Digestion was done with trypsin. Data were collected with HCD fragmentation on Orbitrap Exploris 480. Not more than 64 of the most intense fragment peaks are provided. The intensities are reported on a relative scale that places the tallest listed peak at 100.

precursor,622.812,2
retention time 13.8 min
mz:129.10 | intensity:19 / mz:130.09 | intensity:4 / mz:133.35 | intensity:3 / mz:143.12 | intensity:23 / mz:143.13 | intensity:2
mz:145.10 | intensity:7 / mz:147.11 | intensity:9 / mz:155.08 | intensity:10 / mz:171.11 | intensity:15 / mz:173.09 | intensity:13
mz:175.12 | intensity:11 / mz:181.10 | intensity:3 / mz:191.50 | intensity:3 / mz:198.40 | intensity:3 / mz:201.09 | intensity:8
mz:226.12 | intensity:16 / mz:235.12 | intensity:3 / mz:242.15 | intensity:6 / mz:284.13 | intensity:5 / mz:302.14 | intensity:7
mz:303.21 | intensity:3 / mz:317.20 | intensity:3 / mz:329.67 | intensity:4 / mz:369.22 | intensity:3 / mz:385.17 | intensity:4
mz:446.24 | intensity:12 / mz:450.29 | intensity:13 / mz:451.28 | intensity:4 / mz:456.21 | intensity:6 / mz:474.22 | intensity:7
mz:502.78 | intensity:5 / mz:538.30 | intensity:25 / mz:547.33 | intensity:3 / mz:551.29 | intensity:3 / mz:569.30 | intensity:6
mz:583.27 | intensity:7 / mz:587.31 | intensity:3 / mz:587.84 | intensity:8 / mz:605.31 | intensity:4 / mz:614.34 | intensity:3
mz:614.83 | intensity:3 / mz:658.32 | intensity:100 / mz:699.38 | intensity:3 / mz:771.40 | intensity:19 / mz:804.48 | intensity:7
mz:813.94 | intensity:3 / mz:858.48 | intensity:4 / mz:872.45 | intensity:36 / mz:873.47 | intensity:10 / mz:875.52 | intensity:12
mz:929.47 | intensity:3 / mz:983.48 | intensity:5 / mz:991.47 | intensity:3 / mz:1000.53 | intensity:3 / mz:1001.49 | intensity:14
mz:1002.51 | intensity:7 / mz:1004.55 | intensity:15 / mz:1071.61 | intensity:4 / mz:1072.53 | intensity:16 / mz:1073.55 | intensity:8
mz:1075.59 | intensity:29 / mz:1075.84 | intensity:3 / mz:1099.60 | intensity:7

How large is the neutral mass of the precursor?
Mass (neutral) 1243.609 Da, computed as (m/z − 1.00728) × 2.

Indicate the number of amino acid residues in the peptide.
Length: 12 residues.

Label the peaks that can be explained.
145.10: a2 | 155.08: b2-H2O | 173.09: b2 | 175.12: y1 | 201.09: int(AE) | 226.12: b3-H2O | 284.13: int(TAE-H2O) | 302.14: int(TAE) | 317.20: y3 | 329.67: y6^2 | 446.24: y4 | 456.21: b5-H2O | 474.22: b5 | 569.30: b6-H2O | 587.31: b6 | 658.32: y6 | 771.40: y7 | 872.45: y8 | 983.48: y9-H2O | 1001.49: y9 | 1072.53: y10

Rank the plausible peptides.
ATAETLPDEAAR (confidence 99%)
Further peaks fit a co-eluting peptide: AVAEATRPFGVK, charge 2, m/z 623.36; its peaks: 147.11: y1 | 171.11: b2 | 242.15: b3 | 547.33: y5 | 699.38: b7 | 1000.53: b10 | 1075.59: y10 | 1099.60: b11